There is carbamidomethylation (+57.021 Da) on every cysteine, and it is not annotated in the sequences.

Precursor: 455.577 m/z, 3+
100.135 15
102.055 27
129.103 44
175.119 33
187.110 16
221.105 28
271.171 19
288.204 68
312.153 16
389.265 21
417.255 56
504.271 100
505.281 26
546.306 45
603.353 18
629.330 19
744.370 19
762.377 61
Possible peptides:
1) RFLETDVSEIR, 0.99
Modifications: none; Matched intensity: 77%; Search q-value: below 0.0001; Source protein: UDP-glucose 4-epimerase (cap4J, A0A0H2UNF8); Protein's organism: Streptococcus pneumoniae; Measured neutral mass: 1363.709 Da; Residues whose order the peaks leave open: R1-L3, T5-D6, S8-E9
Matched peaks: 102.055 is Imm-E, 175.119 is y1, 271.171 is y2-NH3, 288.204 is y2, 389.265 is a3, 417.255 is b3, 504.271 is y4, 546.306 is b4, 603.353 is y5, 629.330 is b5-H2O, 744.370 is b6-H2O, 762.377 is b6

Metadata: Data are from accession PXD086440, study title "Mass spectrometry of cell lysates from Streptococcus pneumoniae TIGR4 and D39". The study's record names Streptococcus pneumoniae TIGR4 and Streptococcus pneumoniae D39. The digestion used trypsin. The instrument used was Q Exactive HF.